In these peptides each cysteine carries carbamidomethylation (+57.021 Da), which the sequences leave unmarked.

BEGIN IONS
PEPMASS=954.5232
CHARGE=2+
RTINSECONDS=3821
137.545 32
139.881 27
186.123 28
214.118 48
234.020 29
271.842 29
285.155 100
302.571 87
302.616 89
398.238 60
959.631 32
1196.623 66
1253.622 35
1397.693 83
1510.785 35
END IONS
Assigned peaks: 1196.623: y12 | 1397.693: y15 +GSG | 1510.785: y16 +I | 214.118: b2 +NV | 285.155: b3 +A | 398.238: b4 +I | 186.123: a2
Peptide matches:
1. NVAIIGSGPAGLAAADQLNR (90%)
Calculated monoisotopic mass: 1907.0225 Da
Intensity explained: 54%
Stretches of unproven order: N1-V2, G6-G8, P9-R20

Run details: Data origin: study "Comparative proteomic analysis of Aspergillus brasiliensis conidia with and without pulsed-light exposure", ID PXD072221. Sample organism: Aspergillus brasiliensis CBS 101740. Conditions of this sample: strain: CBS 101740; material: conidia; treatment: untreated control; dose: 0 J/cm2. Proteins were proteolysed with trypsin. Instrument | Q Exactive HF.